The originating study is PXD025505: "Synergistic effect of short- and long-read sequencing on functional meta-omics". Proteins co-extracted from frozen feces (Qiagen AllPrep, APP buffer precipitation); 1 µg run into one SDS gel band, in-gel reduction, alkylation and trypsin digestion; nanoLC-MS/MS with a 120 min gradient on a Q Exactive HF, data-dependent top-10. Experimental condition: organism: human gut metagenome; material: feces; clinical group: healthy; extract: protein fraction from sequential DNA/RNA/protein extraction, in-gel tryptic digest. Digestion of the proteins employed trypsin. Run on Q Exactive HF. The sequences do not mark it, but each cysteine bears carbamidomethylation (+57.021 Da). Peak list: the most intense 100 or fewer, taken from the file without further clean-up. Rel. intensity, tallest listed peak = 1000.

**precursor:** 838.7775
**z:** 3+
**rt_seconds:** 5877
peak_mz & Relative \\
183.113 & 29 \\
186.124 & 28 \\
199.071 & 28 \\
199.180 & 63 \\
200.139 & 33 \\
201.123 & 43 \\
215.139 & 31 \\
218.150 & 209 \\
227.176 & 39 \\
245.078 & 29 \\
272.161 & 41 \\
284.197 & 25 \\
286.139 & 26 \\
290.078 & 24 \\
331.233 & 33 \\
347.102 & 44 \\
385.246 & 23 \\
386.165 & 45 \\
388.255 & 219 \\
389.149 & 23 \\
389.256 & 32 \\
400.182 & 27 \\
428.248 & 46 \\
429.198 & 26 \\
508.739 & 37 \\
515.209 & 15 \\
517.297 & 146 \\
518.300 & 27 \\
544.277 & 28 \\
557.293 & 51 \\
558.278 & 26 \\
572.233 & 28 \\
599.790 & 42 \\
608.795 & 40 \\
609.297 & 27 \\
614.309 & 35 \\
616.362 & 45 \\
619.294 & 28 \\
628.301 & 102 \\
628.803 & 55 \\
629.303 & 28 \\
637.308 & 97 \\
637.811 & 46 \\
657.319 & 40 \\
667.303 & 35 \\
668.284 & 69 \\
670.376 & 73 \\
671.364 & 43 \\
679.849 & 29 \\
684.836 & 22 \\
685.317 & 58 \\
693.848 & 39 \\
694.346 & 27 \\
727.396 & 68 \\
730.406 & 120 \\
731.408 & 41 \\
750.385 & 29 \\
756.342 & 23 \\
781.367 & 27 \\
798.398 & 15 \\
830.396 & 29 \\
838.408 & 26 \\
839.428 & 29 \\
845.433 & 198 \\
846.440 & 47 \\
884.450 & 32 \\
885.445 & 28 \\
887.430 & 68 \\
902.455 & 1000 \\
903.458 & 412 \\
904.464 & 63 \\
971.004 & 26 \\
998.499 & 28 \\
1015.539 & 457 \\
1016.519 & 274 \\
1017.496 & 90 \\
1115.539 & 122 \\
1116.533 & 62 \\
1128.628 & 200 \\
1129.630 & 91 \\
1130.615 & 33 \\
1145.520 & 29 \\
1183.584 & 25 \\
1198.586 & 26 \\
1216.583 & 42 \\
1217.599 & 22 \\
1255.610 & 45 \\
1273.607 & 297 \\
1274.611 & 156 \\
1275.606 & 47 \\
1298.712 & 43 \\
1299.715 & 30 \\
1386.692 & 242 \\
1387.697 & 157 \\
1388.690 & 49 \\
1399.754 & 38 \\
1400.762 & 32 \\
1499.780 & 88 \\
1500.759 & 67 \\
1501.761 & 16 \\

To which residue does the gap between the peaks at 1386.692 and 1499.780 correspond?
The step is 113.088; leucine or isoleucine (L/I) has residue mass 113.084 and matches it.

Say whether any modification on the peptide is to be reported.
No modification to report.

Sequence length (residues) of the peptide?
Peptide length = 24 residues.

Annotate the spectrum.
- 218.150: y2 +AK
- 331.233: y3 +I
- 388.255: y4 +G
- 517.297: y5 +E
- 616.362: y6 +V
- 730.406: y7 +N
- 845.433: y8 +D
- 902.455: y9 +G
- 1015.539: y10 +L
- 1128.628: y11 +L
- 428.248: b4
- 557.293: b5 +E
- 670.376: b6 +L
- 727.396: b7 +G
- 887.430: b8 +C
- 508.739: b9++ +E
- 1115.539: b10 +V
- 558.278: b10++
- 1216.583: b11 +T
- 608.795: b11++
- 1273.607: b12 +G
- 637.308: b12++
- 1386.692: b13 +L
- 693.848: b13++
- 1499.780: b14 +L
- 750.385: b14++
- 200.139: y2-H2O
- 201.123: y2-NH3
- 884.450: y9-H2O
- 971.004: y19-NH3++
- 1198.586: b11-H2O
- 599.790: b11-H2O++
- 1255.610: b12-H2O
- 628.301: b12-H2O++
- 684.836: b13-H2O++
- 199.180: int LL-CO
- 227.176: int LL
- 245.078: int DE
- 272.161: int TGL
- 284.197: int GLL
- 286.139: int LGD
- 290.078: int CE
- 347.102: int GCE
- 385.246: int TGLL
- 386.165: int GDNV
- 389.149: int CEV
- 400.182: int LGDN
- 429.198: int LADE
- 389.256: y4 13C
- 518.300: y5 13C
- 609.297: b11++ 13C
- 628.803: b12-H2O++ 13C
- 629.303: b12-H2O++ 13C2
- 637.811: b12++ 13C
- 694.346: b13++ 13C
- 731.408: y7 13C
- 846.440: y8 13C
- 903.458: y9 13C
- 904.464: y9 13C2
- 1116.533: b10 13C
- 1129.630: y11 13C
- 1274.611: b12 13C
- 1275.606: b12 13C2
- 1387.697: b13 13C
- 1388.690: b13 13C2

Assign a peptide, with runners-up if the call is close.
* KLADELGCEVTGLLLGDNVEGIAK (99%)

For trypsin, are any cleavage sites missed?
1: after K1.

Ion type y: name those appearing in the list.
y2, y3, y4, y5, y6, y7, y8, y9, y10 and y11.